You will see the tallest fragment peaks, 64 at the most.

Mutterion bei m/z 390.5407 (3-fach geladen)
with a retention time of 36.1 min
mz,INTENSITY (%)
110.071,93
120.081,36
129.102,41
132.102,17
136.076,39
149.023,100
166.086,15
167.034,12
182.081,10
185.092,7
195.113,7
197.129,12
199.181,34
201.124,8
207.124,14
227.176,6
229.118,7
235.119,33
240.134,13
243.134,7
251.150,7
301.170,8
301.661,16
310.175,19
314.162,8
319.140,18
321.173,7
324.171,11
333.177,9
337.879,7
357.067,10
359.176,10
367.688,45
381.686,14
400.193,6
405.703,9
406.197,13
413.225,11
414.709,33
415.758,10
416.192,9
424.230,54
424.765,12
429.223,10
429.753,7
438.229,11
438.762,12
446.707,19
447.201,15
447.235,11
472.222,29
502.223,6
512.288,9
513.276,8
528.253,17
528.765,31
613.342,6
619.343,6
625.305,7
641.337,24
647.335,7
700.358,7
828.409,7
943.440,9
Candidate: LLDQRQPHY [firm, 99%]
Modified residues: none
Calculated mass: 1168.5989 Da
Error: +1.2 ppm
Species: Homo sapiens
Observed mass: 1168.600 Da
Order taken from the database: R5-Q6
Fragment annotation: immonium H (110.071); immonium Y (136.076); a2 (199.181); y6 2+ (414.709); y8 2+ (528.765); y7 2+ (472.222); y2 (319.140); int. DQRQ (528.253); y6-NH3 2+ (406.197); int. QRQ (413.225); y1 (182.081); y7 (943.440); y3 (416.192); int. LDQR (513.276); y6 (828.409); y5 (700.358); int. DQR (400.193); b2 (227.176)

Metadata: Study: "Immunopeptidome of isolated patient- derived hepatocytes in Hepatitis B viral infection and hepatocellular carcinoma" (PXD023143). Taxon: Homo sapiens. Sample conditions: extract: HLA-I bound peptides (immunoprecipitation). Undigested sample; no protease applied. Note that the data were acquired on Orbitrap Fusion Lumos with HCD fragmentation.